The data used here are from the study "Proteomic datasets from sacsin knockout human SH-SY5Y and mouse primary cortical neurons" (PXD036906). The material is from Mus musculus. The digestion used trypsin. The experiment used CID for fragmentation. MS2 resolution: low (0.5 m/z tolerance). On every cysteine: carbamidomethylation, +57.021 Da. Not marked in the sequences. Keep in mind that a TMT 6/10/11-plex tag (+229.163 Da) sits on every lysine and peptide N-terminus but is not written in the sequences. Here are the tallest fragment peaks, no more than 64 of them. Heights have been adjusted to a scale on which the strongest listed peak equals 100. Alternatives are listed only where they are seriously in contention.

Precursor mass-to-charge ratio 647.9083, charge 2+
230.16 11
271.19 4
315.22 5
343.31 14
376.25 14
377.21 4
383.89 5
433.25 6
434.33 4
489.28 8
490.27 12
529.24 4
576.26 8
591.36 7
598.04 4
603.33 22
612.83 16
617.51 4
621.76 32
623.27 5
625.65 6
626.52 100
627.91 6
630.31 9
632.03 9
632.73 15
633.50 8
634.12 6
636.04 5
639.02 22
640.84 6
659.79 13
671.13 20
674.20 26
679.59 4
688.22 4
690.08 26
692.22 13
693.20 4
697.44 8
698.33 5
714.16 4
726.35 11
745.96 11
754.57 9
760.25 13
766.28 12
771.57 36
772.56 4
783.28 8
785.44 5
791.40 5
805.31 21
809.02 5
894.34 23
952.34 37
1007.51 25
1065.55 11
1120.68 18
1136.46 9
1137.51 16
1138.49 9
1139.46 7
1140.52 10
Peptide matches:
1. LFLYQILR [0.99]
PTMs: only the fixed ones
Formula: C61[13C]4H104N13[15N]O13
Precursor error: +0.7 ppm
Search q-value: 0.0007
Protein match: Cyclin-dependent kinase 17 (Cdk17, Q8K0D0)
Position in protein: 292-299
Explained peaks:
529.24 → y4
692.22 → y5
805.31 → y6
952.34 → y7
343.31 → b1
490.27 → b2
603.33 → b3
766.28 → b4
894.34 → b5
1007.51 → b6
1120.68 → b7
271.19 → y2-NH3
315.22 → a1
639.02 → p-H2O++
693.20 → y5 iso1